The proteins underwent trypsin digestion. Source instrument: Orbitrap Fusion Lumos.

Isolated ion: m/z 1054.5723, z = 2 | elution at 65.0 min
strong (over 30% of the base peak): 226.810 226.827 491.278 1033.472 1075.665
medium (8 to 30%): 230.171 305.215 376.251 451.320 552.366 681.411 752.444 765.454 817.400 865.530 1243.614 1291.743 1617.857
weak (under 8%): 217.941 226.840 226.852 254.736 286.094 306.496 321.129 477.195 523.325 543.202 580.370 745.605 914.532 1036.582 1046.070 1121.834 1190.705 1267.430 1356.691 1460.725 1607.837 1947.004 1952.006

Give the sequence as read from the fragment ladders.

At charge 2+, a precursor m/z of 1054.5723 gives a neutral mass of 2107.130 Da.

y series, C-terminal end first, starting from the mass of water plus a proton (19.018):
y1 451.320: +432.302 = K(+304.21)
y2 552.366: +101.046 = T
y3 681.411: +129.045 = E
y4 752.444: +71.033 = A
y5 865.530: +113.086 = L/I
y7 1075.665: +210.135 = a gap that may be L/I + P (this step gives no order)
y8 1190.705: +115.040 = D
y9 1291.743: +101.038 = T
y 1617.857: +326.114 = possibly Y + Y
Interval from the last y ion to the full peptide (MH+): 490.28 = a gap that may be W, or A + D, or E + G, after taking off the terminal +304.21 (this step gives no order)

Reading the b ions from the N-terminus, with a proton (1.007) as the start:
b1 376.251: +375.244 = A with the terminal +304.21
b2 491.278: +115.027 = D
b 817.400: +326.122 = possibly Y + Y
b 1033.472: +216.072 = a gap that may be D + T, or E + S (this step gives no order)
b 1243.614: +210.142 = a gap that may be L/I + P (this step gives no order)
b 1356.691: +113.077 = L/I

That gives (+304.21)-AD<326.122>TD<210.142>LAETK(+304.21); these steps do not settle the rest. L is written for L/I.

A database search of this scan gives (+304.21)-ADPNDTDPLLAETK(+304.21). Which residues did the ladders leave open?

326.122 = PND (calculated 326.123)
210.142 = PL (calculated 210.137)
Peptide mass: 2107.129 Da (calculated).

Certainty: confident
Labelled peaks: 305.215 whole tag | 376.251 b1 | 451.320 y1 | 491.278 b2 | 543.202 internal-PNDTD | 552.366 y2 | 681.411 y3 | 752.444 y4 | 817.400 b5 | 865.530 y5 | 1033.472 b7 | 1046.070 precursor-NH3++ | 1075.665 y7 | 1190.705 y8 | 1243.614 b9 | 1291.743 y9 | 1356.691 b10 | 1617.857 y12